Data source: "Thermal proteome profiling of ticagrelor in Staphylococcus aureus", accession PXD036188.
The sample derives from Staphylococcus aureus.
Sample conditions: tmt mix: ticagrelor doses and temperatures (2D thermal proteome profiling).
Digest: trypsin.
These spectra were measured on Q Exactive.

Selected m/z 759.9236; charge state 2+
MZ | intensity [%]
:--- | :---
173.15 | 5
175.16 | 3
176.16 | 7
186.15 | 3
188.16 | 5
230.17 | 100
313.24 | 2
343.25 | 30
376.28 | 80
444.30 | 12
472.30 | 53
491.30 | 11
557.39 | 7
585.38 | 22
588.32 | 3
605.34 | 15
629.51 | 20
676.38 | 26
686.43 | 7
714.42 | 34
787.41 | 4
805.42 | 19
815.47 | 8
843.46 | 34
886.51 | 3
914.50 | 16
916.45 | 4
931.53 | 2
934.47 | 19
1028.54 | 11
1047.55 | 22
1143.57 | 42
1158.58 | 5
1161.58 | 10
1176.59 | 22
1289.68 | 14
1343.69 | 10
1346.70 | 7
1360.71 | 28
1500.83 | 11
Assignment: [+229.1629]-LELEEANDK[+229.1629] (firm, 99%)
Modifications: a TMT 6/10/11-plex tag on the N-terminus and a TMT 6/10/11-plex tag on K9; Calculated monoisotopic mass: 1517.8343 Da; Bond coverage: 8 of 8; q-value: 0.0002; Protein: Septation ring formation regulator EzrA (ezrA, P64002); Organism: Staphylococcus aureus; Residues the ladder does not order: none
Matched peaks:
whole tag: 230.17
b1: 343.25
y1: 376.28
a2: 444.30
b2: 472.30
y2: 491.30
a3: 557.39
b3: 585.38
y3-NH3: 588.32
y3: 605.34
y4: 676.38
a4: 686.43
b4: 714.42
y5-H2O: 787.41
y5: 805.42
a5: 815.47
b5: 843.46
a6: 886.51
b6: 914.50
y6-H2O: 916.45
y6: 934.47
b7: 1028.54
y7: 1047.55
b8: 1143.57
y8-H2O: 1158.58
y8: 1176.59